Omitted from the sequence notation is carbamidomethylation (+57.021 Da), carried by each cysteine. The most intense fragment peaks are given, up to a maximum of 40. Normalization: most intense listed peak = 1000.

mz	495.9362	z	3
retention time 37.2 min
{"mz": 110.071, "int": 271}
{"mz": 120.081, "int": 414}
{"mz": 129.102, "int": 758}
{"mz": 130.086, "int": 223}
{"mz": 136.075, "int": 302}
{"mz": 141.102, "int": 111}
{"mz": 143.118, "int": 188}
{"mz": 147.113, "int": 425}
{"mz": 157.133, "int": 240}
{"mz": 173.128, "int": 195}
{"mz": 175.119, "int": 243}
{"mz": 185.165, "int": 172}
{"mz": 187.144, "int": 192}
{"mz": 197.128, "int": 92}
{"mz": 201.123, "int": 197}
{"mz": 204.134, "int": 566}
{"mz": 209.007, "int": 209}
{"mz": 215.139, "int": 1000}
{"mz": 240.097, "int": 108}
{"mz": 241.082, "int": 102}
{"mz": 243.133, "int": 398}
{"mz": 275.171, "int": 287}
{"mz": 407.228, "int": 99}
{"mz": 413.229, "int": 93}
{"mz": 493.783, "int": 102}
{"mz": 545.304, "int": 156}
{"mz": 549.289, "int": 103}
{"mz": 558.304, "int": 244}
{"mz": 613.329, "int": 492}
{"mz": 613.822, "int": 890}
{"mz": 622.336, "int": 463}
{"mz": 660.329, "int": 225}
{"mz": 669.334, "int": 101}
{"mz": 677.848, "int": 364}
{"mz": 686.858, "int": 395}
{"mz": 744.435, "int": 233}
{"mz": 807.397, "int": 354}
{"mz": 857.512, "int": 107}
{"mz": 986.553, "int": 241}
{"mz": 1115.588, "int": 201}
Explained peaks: 129.102 y1-H2O+, 130.086 y1-NH3+, 147.113 y1+, 204.134 y2+, 215.139 a2+, 243.133 b2+, 275.171 y3+, 493.783 y9++, 558.304 y10++, 613.329 y11-H2O++, 613.822 y11-NH3++, 622.336 y11++, 677.848 y12-H2O++, 686.858 y12++, 744.435 y7+, 857.512 y8+, 986.553 y9+, 1115.588 y10+
Proposed sequence: LEQEEIERALAGK
Confidence: high, 99%
Modified residues: none; Molecular formula: C63H108N18O23; Precursor error: +2.2 ppm; Explained intensity: 64%; Residues the ladder does not order: E7-L10

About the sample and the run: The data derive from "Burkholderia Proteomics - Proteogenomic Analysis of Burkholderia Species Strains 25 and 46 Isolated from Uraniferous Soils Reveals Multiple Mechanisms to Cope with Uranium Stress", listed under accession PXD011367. Material from Burkholderia sp. H5.7(2011) was analysed. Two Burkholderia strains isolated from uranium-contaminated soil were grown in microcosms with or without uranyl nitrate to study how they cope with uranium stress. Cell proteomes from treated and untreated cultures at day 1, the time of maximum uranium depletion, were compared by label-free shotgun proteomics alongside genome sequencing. Cell pellets lysed in SDS buffer with freeze-thaw and bead beating; SDS-PAGE lanes cut into four sections, in-gel trypsin digestion; nanoLC C18 60 min gradient, Q Exactive HF data-dependent MS/MS; three technical replicates. Sample details: strain: SRS-46; genome: SAMN08567954; material: cells; treatment: uranyl nitrate; dose: 1000 µM uranium; time: 1 day; medium: 4 M medium with 0.04% yeast extract. Peptides were produced with trypsin as the protease.